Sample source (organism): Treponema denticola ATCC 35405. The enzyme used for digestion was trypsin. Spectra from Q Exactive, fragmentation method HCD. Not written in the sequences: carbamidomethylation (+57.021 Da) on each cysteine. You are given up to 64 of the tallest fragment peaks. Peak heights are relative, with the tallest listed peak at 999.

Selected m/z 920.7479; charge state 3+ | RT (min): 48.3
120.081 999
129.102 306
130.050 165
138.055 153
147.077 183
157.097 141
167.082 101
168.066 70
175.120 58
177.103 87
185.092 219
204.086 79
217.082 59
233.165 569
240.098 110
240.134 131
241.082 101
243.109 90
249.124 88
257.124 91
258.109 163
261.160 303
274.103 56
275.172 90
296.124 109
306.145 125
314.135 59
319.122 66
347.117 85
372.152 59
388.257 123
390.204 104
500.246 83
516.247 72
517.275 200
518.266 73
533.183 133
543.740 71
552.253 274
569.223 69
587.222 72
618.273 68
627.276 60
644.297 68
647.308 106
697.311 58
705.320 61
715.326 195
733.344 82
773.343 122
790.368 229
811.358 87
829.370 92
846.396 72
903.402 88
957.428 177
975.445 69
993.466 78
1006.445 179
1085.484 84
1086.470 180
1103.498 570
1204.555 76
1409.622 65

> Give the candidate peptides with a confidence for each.
- FLEQEKM[+15.9949]ATEEGFTPSEGSEKNQQ (prob. 0.99)

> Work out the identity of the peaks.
[(120.081, "Imm-F"), (1103.498, "y10"), (233.165, "a2"), (261.160, "b2"), (552.253, "y10 2+"), (790.368, "y7"), (185.092, "internal PS"), (517.275, "y4"), (715.326, "y6-H2O"), (147.077, "y1"), (1086.470, "y10-NH3"), (1006.445, "y9"), (130.050, "y1-NH3"), (258.109, "y2-NH3"), (157.097, "internal PS-CO"), (306.145, "internal GFT"), (773.343, "y7-NH3"), (296.124, "internal PSE-H2O"), (647.308, "b5"), (390.204, "b3"), (167.082, "internal PS-H2O"), (829.370, "b14 2+"), (257.124, "y2-H2O"), (243.109, "internal NQ"), (249.124, "internal FT"), (1085.484, "y10-H2O"), (500.246, "b4-H2O"), (733.344, "y6"), (993.466, "b8"), (1204.555, "y11"), (518.266, "b4"), (543.740, "y10-NH3 2+"), (975.445, "b8-H2O"), (1409.622, "b12"), (705.320, "b12 2+"), (217.082, "internal SE"), (314.135, "internal PSE"), (372.152, "y3-NH3"), (274.103, "internal SEG")]